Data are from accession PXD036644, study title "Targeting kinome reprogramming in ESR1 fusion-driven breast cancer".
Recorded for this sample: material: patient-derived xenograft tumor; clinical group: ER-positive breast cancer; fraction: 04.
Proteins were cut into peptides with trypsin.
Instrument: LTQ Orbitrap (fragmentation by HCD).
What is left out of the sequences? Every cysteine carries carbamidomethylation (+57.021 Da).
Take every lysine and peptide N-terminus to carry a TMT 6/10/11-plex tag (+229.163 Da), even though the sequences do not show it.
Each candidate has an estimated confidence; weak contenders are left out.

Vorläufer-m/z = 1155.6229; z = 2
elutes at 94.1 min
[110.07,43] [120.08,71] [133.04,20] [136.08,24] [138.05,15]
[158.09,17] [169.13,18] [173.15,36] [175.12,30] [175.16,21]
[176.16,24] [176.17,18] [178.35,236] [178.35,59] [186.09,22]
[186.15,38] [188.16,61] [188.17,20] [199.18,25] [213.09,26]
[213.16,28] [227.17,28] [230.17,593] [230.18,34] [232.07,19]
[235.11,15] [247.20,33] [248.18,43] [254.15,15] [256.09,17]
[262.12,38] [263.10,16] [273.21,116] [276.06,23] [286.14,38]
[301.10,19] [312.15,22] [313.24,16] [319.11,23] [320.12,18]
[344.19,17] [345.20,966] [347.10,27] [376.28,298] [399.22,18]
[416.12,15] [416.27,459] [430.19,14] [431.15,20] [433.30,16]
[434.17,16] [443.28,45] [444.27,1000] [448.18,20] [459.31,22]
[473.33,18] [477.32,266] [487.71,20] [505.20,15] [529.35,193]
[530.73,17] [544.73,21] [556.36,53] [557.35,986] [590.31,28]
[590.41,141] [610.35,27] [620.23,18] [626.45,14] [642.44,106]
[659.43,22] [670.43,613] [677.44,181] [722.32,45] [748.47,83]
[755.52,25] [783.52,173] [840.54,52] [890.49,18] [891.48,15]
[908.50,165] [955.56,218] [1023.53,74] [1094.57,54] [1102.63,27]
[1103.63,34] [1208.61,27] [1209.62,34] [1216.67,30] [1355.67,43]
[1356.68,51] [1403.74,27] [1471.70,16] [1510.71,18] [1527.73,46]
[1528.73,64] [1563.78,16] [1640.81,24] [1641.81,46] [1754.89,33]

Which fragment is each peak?
y1 at 376.28; y2 at 477.32; y3 at 590.41; y4 at 677.44; y5 at 748.47; y6 at 908.50; y7 at 1023.53; y8 at 1094.57; y9 at 1208.61; y10 at 1355.67; y12 at 1527.73; y13 at 1640.81; b1 at 345.20; b2 at 444.27; b3 at 557.35; b4 at 670.43; b5 at 783.52; b6 at 840.54; b7 at 955.56; b8 at 1102.63; b9 at 1216.67; y2-H2O at 459.31; y4-H2O at 659.43; y6-H2O at 890.49; y6-NH3 at 891.48; y12-NH3 at 1510.71; a2 at 416.27; a3 at 529.35; a4 at 642.44; a5 at 755.52; internal-NA-CO at 158.09; internal-NA at 186.09; internal-IL-CO at 199.18; internal-VI at 213.16; internal-IL at 227.17; internal-CA at 232.07; internal-DF-CO at 235.11; internal-FN at 262.12; internal-DF at 263.10; internal-DC at 276.06; internal-LGD at 286.14; internal-CAS-H2O at 301.10; internal-CAS at 319.11; internal-GDF at 320.12; internal-ADC at 347.10; internal-LLGD at 399.22; internal-GDFN at 434.17; internal-DFNA at 448.18; imm. F at 120.08; imm. C(cam) at 133.04; intact tag at 230.17; b8 iso1 at 1103.63; y9 iso1 at 1209.62; y10 iso1 at 1356.68; y12 iso1 at 1528.73; y13 iso1 at 1641.81

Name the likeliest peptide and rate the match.
DVILLGDFNADCASLTK
Assignment confidence: 99%